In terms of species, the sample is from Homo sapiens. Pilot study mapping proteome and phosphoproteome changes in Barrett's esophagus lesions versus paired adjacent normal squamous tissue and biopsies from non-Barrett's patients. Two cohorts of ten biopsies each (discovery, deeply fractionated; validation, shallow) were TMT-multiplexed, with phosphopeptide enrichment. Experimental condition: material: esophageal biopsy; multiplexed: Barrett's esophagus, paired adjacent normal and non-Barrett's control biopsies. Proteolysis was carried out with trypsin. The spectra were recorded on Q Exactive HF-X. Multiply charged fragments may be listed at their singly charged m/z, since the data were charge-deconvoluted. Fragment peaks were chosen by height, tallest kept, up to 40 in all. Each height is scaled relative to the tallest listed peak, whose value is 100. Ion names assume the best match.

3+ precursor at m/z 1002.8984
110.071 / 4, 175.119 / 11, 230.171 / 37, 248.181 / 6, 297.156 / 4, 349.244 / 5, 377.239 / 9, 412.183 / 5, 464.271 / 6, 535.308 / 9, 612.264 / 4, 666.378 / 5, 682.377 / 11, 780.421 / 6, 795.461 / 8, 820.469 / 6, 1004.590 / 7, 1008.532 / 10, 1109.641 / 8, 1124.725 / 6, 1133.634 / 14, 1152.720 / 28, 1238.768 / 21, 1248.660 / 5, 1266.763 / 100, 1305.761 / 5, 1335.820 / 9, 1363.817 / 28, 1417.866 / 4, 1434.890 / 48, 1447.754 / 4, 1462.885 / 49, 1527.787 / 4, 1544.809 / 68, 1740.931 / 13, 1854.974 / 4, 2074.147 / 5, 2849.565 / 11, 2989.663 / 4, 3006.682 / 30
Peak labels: y(1) 175.119, y(6) 820.469, y(8) 1004.590, y(9) 1133.634, y(10) 1248.660, y(12) 1447.754, y(13) 1544.809, y(15) 1740.931, y(16) 1854.974, b(1) 377.239, b(2) 464.271, b(3) 535.308, b(4) 682.377, b(5) 795.461, b(6) 1152.720, b(7) 1266.763, b(8) 1363.817, b(9) 1462.885, b(15) 2074.147, y(13)-NH3 1527.787, a(1) 349.244, a(6) 1124.725, a(7) 1238.768, a(8) 1335.820, a(9) 1434.890, parent 3006.682, int. PAQ 297.156, int. PAQD 412.183, int. PAQDEA 612.264, tag ion 230.171
What it could be:
  (tmt)-FSAFIK(tmt)NPVPAQDEALYQQLLR | 99%
Molecular formula: C134[13C]8H222N32[15N]2O37
Calculated mass: 3005.6744 Da
Precursor error: -0.3 ppm
Explained intensity: 90%
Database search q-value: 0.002
Organism: Homo sapiens
Observed mass: 3005.673 Da
Order not shown by the fragments: A11-Q12, Y17-L21